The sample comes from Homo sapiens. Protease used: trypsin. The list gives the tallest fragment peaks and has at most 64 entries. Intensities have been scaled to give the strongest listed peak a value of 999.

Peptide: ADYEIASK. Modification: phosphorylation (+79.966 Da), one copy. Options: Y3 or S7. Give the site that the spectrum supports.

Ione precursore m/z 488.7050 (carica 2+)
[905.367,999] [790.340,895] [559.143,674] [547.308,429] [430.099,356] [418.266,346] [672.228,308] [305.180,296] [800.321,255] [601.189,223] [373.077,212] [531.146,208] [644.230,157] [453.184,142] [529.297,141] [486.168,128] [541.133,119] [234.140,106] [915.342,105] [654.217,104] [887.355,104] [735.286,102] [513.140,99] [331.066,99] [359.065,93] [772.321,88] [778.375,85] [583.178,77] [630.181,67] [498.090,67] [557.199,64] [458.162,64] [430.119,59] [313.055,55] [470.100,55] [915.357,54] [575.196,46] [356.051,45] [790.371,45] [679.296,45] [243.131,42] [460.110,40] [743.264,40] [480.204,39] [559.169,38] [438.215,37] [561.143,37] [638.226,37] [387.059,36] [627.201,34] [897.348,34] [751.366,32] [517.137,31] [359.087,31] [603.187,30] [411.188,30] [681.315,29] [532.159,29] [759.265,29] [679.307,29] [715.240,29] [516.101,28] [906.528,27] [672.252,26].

Y3 bears the modification, and the peptide is ADY(+79.97)EIASK. Localization to Y3 is in line with b3 at 430.099, y5 at 547.308 and b4 at 559.143; localization to S7 is not.

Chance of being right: 0.99
Identified fragments: y7 (905.367); y6 (790.340); b4 (559.143); y5 (547.308); b3 (430.099); y4 (418.266); b5 (672.228); y3 (305.180); internal DY(+79.97)EI (601.189); internal Y(+79.97)E (373.077); a4 (531.146); a5 (644.230); y7²⁺ (453.184); y5-H2O (529.297); b4-H2O (541.133); b5-H2O (654.217); y7-H2O (887.355); internal DY(+79.97)-CO (331.066); internal DY(+79.97) (359.065); y6-H2O (772.321); internal Y(+79.97)EIA (557.199); internal EI (243.131); b6 (743.264)